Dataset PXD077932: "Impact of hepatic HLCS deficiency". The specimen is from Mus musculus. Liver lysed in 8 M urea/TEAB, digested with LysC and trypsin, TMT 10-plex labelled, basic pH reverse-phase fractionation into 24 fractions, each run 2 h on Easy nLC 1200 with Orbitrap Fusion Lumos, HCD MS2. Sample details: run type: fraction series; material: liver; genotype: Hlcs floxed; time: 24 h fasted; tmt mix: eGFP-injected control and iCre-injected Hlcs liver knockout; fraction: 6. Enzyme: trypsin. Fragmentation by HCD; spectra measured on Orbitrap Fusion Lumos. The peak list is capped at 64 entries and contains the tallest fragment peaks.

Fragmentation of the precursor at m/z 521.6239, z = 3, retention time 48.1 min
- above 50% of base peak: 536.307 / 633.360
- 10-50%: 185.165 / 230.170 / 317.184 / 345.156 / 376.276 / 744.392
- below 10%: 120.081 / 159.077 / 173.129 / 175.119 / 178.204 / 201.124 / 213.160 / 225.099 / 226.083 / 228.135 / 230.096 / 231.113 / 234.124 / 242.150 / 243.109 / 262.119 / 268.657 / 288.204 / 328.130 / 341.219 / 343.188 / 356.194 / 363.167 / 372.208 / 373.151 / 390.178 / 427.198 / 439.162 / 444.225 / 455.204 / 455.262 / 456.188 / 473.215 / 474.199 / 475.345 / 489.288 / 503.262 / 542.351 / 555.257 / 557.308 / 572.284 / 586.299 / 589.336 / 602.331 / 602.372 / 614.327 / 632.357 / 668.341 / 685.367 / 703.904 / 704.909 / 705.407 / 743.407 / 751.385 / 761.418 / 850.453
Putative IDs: {"VLQNFTVQPC(cam)K(tmt)": "almost certain"}
PTMs: carbamidomethylation on C10 and a TMT 6/10/11-plex tag on K11; Calculated monoisotopic mass: 1561.8489 Da; Bonds covered: 8 of 10; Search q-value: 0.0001; From protein: Cytochrome P450 3A13 (Cyp3a13, Q64464); Protein positions: 459-469; Taxon: Mus musculus; Observed mass: 1561.850 Da; Residues whose order the peaks leave open: V1-L2, T6-V7
Peak identities: 120.08 (imm F) | 173.13 (int(TV-CO)) | 185.17 (a2) | 201.12 (int(TV)) | 213.16 (b2) | 228.14 (int(VQ)) | 230.17 (cleaved tag) | 234.12 (int(NF-CO)) | 242.15 (int(LQ)) | 243.11 (int(QN)) | 262.12 (int(NF)) | 268.66 (y2(2+)) | 317.18 (y3(2+)) | 341.22 (b3) | 345.16 (int(NFT-H2O)) | 356.19 (int(LQN)) | 363.17 (int(NFT)) | 376.28 (y1) | 390.18 (int(QNF)) | 455.26 (b4) | 503.26 (int(LQNF)) | 536.31 (y2) | 602.33 (b5) | 633.36 (y3) | 685.37 (b6-H2O) | 743.41 (y4-H2O) | 744.39 (y4-NH3) | 761.42 (y4)